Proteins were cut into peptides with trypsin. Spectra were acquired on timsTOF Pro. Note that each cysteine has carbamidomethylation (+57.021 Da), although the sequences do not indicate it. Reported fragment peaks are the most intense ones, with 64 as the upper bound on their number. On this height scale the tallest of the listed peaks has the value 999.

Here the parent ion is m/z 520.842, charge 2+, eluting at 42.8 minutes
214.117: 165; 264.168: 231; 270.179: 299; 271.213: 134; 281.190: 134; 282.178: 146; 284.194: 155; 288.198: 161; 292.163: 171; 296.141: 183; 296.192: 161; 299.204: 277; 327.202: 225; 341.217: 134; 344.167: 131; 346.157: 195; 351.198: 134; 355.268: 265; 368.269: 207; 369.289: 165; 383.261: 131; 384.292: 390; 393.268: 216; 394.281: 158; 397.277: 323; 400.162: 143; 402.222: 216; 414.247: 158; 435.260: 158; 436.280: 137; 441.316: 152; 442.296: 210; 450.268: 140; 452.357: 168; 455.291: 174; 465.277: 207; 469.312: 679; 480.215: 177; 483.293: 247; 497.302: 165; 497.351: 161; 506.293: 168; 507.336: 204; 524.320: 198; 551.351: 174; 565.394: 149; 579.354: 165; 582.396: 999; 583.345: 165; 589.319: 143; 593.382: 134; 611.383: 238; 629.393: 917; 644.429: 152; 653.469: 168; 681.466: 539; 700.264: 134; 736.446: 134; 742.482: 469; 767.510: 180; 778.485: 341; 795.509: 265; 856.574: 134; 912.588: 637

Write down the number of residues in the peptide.
Peptide length = 10 residues.

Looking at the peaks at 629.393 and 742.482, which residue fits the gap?
The difference is 113.089, which corresponds to leucine or isoleucine (L/I), residue mass 113.084.

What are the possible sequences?
KGLIGLVNVK
Estimated probability: 99%

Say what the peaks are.
270.179 internal GLV; 271.213 a3; 282.178 b3-17; 327.202 internal LVN; 341.217 internal GLIG; 394.281 b4-18; 441.316 a5; 469.312 b5; 582.396 b6; 629.393 y6; 653.469 a7; 681.466 b7; 742.482 y7; 767.510 a8; 778.485 b8-17; 795.509 b8; 912.588 y9

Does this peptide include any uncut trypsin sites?
Number missed: 1, directly after K1.